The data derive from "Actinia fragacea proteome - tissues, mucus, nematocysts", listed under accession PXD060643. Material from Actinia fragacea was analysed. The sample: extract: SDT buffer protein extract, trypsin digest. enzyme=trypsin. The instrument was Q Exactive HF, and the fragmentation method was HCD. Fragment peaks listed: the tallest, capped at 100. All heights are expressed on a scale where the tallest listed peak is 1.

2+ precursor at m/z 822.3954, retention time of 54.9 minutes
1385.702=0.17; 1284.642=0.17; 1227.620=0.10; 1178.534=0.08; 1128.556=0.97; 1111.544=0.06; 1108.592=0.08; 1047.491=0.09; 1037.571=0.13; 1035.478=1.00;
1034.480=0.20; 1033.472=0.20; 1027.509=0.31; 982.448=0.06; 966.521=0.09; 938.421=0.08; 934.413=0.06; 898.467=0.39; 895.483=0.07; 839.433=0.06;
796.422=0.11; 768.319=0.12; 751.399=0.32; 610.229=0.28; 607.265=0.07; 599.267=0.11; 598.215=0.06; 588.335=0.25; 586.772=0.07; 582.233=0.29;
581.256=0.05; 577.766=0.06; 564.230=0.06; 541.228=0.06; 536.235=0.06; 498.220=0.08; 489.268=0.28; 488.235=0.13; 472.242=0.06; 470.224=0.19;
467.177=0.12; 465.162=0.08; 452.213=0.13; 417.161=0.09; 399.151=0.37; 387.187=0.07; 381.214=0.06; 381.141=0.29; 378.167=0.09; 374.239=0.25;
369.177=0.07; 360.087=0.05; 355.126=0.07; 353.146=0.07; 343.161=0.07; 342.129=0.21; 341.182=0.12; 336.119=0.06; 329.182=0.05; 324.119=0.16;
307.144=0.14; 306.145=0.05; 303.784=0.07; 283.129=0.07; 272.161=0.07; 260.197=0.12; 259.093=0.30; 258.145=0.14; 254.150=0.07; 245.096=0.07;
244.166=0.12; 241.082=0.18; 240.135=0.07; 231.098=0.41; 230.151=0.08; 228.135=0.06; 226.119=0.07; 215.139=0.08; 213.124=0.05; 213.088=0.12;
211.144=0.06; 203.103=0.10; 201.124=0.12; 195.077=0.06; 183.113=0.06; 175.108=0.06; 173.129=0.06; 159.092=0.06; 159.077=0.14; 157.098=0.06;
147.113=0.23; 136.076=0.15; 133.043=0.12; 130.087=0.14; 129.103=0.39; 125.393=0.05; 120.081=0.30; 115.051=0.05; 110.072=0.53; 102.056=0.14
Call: EETGVTEFYVDNLK (secure, 99%)
Calculated monoisotopic mass: 1642.7726 Da
Error: +2.2 ppm
Intensity explained: 51%
Bonds covered: 12 of 13
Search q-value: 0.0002
Precursor neutral mass: 1642.776 Da
Residues the ladder does not order: none
What each peak is: 147.113 y1+; 260.197 y2+; 374.239 y3+; 489.268 y4+; 588.335 y5+; 751.399 y6+; 898.467 y7+; 1027.509 y8+; 1128.556 y9+; 1227.620 y10+; 1284.642 y11+; 1385.702 y12+; 259.093 b2+; 417.161 b4+; 129.103 y1-H2O+; 130.087 y1-NH3+; 472.242 y4-NH3+; 241.082 b2-H2O+; 342.129 b3-H2O+; 399.151 b4-H2O+; 498.220 b5-H2O+; 599.267 b6-H2O+; 102.056 a1+; 231.098 a2+; 157.098 GV internal; 159.077 TG internal; 173.129 VT-CO internal; 183.113 VT-H2O internal; 201.124 VT internal; 228.135 NL internal; 240.135 TGV-H2O internal; 258.145 TGV internal; 343.161 DNL internal; 378.167 TEF internal; 387.187 ETGV internal; 541.228 TEFY internal; 120.081 F immonium; 136.076 Y immonium